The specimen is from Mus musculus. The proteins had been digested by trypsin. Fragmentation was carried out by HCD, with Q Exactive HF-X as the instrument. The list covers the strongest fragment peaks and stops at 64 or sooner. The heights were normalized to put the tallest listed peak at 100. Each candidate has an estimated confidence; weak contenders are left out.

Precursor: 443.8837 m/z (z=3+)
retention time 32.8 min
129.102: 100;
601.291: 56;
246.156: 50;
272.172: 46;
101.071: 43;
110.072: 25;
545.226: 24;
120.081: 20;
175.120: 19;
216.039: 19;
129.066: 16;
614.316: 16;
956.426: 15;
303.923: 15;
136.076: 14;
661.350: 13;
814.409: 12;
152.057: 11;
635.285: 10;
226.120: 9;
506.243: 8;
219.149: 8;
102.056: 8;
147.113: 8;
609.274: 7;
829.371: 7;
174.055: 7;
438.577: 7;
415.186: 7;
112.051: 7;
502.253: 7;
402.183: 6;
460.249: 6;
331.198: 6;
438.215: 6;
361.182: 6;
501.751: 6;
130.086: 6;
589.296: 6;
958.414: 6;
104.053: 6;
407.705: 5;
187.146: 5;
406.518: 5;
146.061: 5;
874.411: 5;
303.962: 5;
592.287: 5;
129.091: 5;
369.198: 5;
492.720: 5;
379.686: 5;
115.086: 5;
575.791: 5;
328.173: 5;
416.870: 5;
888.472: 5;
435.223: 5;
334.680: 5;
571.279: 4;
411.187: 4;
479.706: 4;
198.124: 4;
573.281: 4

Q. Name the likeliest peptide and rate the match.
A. GAGNRPGMEVDAR (prob. 0.99)

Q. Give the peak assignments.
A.
ion	m/z
y1	175.120
y2	246.156
y3	361.182
y4	460.249
y5	589.296
y8	874.411
y11++	601.291
b2	129.066
y5-H2O	571.279
b7-H2O	592.287
a2	101.071
precursor-NH3+++	438.215
int GNR	328.173
int EVDA	415.186
E immonium	102.056
M immonium	104.053